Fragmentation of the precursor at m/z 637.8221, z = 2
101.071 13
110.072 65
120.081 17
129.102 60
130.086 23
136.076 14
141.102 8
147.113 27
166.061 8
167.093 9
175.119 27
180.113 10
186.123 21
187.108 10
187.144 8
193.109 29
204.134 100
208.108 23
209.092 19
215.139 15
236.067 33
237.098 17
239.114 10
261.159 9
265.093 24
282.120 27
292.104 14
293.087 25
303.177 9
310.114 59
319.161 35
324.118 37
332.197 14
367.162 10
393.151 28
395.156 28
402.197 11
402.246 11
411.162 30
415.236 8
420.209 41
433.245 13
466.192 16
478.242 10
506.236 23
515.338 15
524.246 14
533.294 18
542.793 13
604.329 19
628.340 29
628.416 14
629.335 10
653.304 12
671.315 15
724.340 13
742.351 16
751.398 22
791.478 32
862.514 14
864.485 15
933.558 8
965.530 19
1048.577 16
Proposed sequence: [+57.0215]-DHTLFALTDGK
Conf.: moderate
Could also be: DH[+57.0215]TLFALTDGK - very low
The site of the modification is ambiguous.
Precursor neutral mass: 1273.630 Da
Explained peaks, taking the likeliest candidate: 110.072 [immonium H], 120.081 [immonium F], 129.102 [y1-H2O+], 130.086 [y1-NH3+], 147.113 [y1+], 186.123 [y2-H2O+], 187.108 [y2-NH3+], 187.144 [internal TL-CO], 204.134 [y2+], 215.139 [internal TL], 239.114 [internal HT], 261.159 [internal LF], 282.120 [a2+], 292.104 [b2-H2O+], 310.114 [b2+], 319.161 [y3+], 332.197 [internal LFA], 393.151 [b3-H2O+], 402.197 [y4-H2O+], 411.162 [b3+], 420.209 [y4+], 433.245 [internal TLFA], 506.236 [b4-H2O+], 524.246 [b4+], 533.294 [y5+], 542.793 [y10-H2O++], 604.329 [y6+], 653.304 [b5-H2O+], 671.315 [b5+], 724.340 [b6-H2O+], 742.351 [b6+], 751.398 [y7+], 864.485 [y8+], 965.530 [y9+]

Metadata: The specimen is from Methylomonas sp. Enzyme used for proteolysis: trypsin. Fragmentation: HCD; instrument: Q Exactive Plus.